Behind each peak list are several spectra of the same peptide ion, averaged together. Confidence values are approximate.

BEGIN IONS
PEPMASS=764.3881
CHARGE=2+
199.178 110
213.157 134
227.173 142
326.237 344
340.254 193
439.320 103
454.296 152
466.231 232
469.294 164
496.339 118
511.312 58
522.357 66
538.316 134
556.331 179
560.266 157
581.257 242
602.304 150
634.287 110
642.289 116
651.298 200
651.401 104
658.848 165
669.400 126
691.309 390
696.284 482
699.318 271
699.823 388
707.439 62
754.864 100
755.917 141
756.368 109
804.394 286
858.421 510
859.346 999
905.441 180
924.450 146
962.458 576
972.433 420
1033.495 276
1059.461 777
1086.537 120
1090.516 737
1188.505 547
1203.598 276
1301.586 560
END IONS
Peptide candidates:
  LILESLYDDGAYR [0.99]
Share of listed intensity explained: 54%
Backbone bonds with an ion: 8 of 12
Order not fixed by the main ion series: G10-R13
Labelled peaks:
199.178 → a2
227.173 → b2
340.254 → b3
466.231 → y4
469.294 → b4
538.316 → b5-H2O
556.331 → b5
581.257 → y5
642.289 → y11-H2O++
651.298 → y11++
651.401 → b6-H2O
669.400 → b6
696.284 → y6
699.318 → y12-NH3++
699.823 → y12-NH3++ isotope
859.346 → y7
972.433 → y8
1059.461 → y9
1188.505 → y10
1301.586 → y11

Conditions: The sample was sourced from Zea mays. Fragmentation used: CID.